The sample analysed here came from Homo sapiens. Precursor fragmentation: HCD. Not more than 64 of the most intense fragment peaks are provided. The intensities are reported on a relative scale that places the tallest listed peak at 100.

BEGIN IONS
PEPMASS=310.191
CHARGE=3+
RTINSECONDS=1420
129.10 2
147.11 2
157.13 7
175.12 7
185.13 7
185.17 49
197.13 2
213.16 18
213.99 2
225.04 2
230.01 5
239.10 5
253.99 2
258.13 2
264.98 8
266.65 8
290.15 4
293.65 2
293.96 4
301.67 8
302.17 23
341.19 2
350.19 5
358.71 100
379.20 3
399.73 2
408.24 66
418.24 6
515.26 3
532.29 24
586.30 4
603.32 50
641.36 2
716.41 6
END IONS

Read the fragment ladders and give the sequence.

The 3+ precursor at m/z 310.191 corresponds to a neutral mass of 927.551 Da.

Beginning at water plus a proton (19.018), read the y ions from the C-terminus:
y1 175.12: +156.10 = R
y2 290.15: +115.03 = D
y3 418.24: +128.09 = K
y4 532.29: +114.05 = N
y5 603.32: +71.03 = A
y6 716.41: +113.09 = L/I
Interval from the last y ion to the full peptide (MH+): 212.15 = possibly L/I + V (order not shown)

Partial sequence: [212.15 Da]LANKDR. Each L may be isoleucine.

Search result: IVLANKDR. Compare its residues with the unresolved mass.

Gap 212.15 -> IV (212.152)
The whole peptide comes to 927.550 Da, against 927.551 measured.

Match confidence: 99%
Ion assignments: y1 at 175.12, y2 at 290.15, y3 at 418.24, y4 at 532.29, y4++ at 266.65, y5 at 603.32, y5++ at 302.17, y6 at 716.41, y6++ at 358.71, y7++ at 408.24, b2 at 213.16, y4-NH3 at 515.26, y4-NH3++ at 258.13, y5-NH3 at 586.30, y5-NH3++ at 293.65, y6-NH3++ at 350.19, y7-NH3++ at 399.73, a2 at 185.17, internal-LA-CO at 157.13, internal-LA at 185.13